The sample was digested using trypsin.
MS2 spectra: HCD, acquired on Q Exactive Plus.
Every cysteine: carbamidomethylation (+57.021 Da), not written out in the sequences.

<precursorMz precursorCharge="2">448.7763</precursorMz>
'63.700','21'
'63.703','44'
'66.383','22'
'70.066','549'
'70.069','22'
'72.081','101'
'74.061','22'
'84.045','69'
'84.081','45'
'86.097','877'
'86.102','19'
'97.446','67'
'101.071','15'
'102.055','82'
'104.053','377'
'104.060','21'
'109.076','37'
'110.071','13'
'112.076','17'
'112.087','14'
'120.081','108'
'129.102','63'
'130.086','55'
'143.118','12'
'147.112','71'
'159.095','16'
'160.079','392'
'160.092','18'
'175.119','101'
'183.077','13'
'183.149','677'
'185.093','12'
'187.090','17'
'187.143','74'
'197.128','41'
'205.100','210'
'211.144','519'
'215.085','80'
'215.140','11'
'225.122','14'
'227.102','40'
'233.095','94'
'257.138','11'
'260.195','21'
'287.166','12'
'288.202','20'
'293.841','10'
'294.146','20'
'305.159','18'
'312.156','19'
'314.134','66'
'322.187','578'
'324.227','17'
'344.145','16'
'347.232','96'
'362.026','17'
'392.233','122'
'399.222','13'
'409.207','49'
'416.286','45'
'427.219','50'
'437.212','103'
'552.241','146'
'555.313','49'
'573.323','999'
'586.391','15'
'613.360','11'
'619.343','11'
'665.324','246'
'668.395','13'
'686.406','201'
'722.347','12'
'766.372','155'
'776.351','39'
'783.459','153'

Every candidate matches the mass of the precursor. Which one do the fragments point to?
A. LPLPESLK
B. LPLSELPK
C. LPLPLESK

The answer is A, LPLPESLK. Per candidate, the matched b and y ions number 10 for A, 8 for B and 8 for C.

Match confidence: 0.99
Peak assignments:
- 70.07: Imm-P
- 84.05: Imm-E-H2O
- 84.08: Imm-K-NH3
- 86.10: Imm-L/I
- 102.06: Imm-E
- 129.10: y1-H2O
- 130.09: y1-NH3
- 147.11: y1
- 183.15: a2
- 211.14: b2
- 227.10: PE internal
- 260.20: y2
- 287.17: y5²⁺
- 314.13: PES internal
- 324.23: b3
- 347.23: y3
- 392.23: y7²⁺
- 427.22: LPES internal
- 555.31: y5-H2O
- 573.32: y5
- 619.34: b6-H2O
- 668.40: y6-H2O
- 686.41: y6
- 783.46: y7